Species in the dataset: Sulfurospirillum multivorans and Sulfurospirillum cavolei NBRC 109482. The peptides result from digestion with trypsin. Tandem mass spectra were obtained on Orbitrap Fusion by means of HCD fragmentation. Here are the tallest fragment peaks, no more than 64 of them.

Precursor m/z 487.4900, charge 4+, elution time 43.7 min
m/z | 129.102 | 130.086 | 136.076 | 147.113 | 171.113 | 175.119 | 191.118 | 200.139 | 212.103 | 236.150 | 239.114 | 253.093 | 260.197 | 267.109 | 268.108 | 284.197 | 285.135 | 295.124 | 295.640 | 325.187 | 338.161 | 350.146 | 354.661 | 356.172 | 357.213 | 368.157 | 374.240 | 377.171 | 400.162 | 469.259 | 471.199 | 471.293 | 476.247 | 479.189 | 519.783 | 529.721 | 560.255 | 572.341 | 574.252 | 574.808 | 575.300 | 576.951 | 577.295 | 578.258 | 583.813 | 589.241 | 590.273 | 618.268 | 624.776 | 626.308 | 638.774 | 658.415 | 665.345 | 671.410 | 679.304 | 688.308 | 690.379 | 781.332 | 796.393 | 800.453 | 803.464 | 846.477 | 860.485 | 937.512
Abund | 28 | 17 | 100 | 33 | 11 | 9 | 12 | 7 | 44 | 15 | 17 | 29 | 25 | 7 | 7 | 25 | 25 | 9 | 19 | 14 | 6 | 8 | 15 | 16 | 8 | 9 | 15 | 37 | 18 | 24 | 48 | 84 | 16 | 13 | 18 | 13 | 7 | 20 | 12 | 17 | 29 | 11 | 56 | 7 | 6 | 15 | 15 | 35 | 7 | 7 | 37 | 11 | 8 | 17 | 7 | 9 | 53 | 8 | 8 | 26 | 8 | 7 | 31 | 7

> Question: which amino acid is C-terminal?
K = lysine.

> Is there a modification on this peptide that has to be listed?
No, there is none to report.

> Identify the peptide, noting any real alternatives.
AFHDFYQTHEVTPNIK
ID confidence: high, 99%

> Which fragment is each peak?
147.113: y1, 260.197: y2, 374.240: y3, 471.293: y4, 236.150: y4²⁺, 572.341: y5, 671.410: y6, 800.453: y7, 937.512: y8, 469.259: y8²⁺, 519.783: y9²⁺, 583.813: y10²⁺, 665.345: y11²⁺, 796.393: y13²⁺, 576.951: y14³⁺, 356.172: b3, 471.199: b4, 618.268: b5, 781.332: b6, 574.252: b9²⁺, 638.774: b10²⁺, 688.308: b11²⁺, 129.102: y1-H2O, 130.086: y1-NH3, 357.213: y3-NH3, 574.808: y10-H2O²⁺, 575.300: y10-NH3²⁺, 338.161: b3-H2O, 679.304: b11-H2O²⁺, 191.118: a2, 590.273: a5, 212.103: internal PN, 239.114: internal TH, 253.093: internal HD, 267.109: internal HE, 285.135: internal FH, 325.187: internal PNI, 350.146: internal THE-H2O, 368.157: internal THE, 400.162: internal FHD, 136.076: imm Y
Probable second peptide in the scan: IGILTVSDR (2+, m/z 487.29): 171.113: b2, 175.119: y1, 284.197: b3, 476.247: y4, 577.295: y5, 690.379: y6, 803.464: y7, 860.485: y8